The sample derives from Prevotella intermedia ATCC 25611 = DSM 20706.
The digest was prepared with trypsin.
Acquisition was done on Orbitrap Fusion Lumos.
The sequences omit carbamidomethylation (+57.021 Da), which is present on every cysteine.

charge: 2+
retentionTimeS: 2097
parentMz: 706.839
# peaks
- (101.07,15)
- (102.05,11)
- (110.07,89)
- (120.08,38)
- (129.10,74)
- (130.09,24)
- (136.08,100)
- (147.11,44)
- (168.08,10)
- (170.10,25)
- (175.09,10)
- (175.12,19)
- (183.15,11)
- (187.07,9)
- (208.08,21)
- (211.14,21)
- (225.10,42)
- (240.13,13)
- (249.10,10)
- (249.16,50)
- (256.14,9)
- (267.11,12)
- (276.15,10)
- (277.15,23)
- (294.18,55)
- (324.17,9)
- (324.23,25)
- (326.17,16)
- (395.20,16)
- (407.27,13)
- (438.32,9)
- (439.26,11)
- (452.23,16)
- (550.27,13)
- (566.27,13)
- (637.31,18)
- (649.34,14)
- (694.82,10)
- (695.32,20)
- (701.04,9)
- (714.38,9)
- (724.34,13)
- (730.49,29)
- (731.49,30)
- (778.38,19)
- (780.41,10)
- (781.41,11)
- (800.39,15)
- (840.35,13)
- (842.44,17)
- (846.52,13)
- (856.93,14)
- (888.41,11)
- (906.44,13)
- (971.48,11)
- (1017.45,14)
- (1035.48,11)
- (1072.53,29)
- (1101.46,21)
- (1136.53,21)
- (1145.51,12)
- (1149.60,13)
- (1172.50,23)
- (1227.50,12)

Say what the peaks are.
imm(Y) 136.08, a2 249.16, y9-CH4SO 1072.53, b2 277.15, y9 1136.53, y1 175.12, y6 778.38, y7-CH4SO 842.44, imm(Q) 101.07, y5 649.34, y4 550.27, y7 906.44, y8 1035.48, imm(E) 102.05, y8-CH4SO 971.48, y6-CH4SO 714.38

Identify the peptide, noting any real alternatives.
- YLTEQEVDM(ox)LR	99%
Further peaks fit a co-eluting peptide: HSVQNASYEQKDPLLIFK/3 at m/z 706.37, with y1 147.11, b2 225.10, y2 294.18, b3 324.17, y3 407.27, b4 452.23, b5 566.27, b6 637.31, b7 724.34, y6 730.49